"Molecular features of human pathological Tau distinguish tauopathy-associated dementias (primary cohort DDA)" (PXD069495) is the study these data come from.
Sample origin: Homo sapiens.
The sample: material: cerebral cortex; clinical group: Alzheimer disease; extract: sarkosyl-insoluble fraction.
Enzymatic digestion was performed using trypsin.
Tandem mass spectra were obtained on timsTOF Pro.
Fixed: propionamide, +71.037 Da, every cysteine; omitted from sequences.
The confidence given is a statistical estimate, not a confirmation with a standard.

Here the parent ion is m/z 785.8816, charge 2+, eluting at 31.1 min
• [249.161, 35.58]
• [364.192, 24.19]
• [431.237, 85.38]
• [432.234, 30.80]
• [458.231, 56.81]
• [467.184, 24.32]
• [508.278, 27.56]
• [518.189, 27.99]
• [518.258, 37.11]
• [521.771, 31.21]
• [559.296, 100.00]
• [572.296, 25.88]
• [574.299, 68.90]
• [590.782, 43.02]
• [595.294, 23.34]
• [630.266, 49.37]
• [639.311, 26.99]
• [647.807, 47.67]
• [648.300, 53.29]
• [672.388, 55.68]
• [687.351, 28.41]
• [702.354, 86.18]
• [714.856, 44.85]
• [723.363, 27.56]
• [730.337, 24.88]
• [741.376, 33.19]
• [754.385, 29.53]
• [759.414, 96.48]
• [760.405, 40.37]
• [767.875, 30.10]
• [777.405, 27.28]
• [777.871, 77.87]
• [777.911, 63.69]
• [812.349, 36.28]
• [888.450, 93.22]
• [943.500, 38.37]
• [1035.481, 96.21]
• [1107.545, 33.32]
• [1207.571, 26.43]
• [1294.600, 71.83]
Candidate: LYSTAM(+15.99)ESIQGGAAR
Match confidence: 99%
Mods: oxidation on M6 | Chemical formula: C65H107N19O24S | Theoretical neutral mass: 1569.7457 Da | Mass error: +1.9 ppm | Explained intensity: 44% | Bonds covered: 8 of 14 | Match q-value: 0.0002 | Protein match: Phosphatidylinositol 4-phosphate 5-kinase type-1 gamma (PIP5K1C, O60331) | Location: 353-367 | Species: Homo sapiens | Neutral mass: 1569.749 Da | Order not shown by the fragments: L1-Y2, T4-A5, G11-R15
Interpreted peaks: 559.296 is y6, 759.414 is y8, 1035.481 is y10, 888.450 is y9, 431.237 is y5, 1294.600 is y13, 672.388 is y7, 647.807 is y13++, 518.258 is y10++, 812.349 is b7, 249.161 is a2, 1207.571 is y12, 364.192 is b3, 595.294 is y12-H2O++